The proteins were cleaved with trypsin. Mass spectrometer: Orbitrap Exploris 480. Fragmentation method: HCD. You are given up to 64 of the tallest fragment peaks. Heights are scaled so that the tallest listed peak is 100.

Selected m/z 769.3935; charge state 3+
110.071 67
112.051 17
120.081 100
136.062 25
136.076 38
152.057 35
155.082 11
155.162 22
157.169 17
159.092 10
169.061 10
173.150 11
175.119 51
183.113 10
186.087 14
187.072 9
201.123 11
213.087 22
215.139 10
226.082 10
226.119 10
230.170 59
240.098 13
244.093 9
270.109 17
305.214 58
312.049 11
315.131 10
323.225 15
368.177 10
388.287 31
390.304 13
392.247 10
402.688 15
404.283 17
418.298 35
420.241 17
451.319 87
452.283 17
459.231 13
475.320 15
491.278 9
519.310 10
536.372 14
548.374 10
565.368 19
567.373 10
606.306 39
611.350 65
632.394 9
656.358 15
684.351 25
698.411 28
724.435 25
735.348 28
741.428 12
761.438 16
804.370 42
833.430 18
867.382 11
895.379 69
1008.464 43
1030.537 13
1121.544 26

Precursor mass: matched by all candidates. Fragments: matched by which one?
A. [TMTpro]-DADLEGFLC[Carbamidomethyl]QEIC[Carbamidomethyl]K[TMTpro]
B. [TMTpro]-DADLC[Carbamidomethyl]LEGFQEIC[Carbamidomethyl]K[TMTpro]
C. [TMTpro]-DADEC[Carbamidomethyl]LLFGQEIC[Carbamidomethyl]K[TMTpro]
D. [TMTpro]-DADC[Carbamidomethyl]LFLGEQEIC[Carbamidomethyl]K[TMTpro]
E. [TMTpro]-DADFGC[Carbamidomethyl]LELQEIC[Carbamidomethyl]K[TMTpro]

Select C ([TMTpro]-DADEC[Carbamidomethyl]LLFGQEIC[Carbamidomethyl]K[TMTpro]).

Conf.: 99%
Peaks accounted for: 120.081 = imm(F); 305.214 = intact tag; 315.131 = internal GQE; 392.247 = a1; 420.241 = b1; 451.319 = y1; 491.278 = b2; 606.306 = b3; 611.350 = y2; 724.435 = y3; 735.348 = b4; 867.382 = a5; 895.379 = b5; 1008.464 = b6; 1121.544 = b7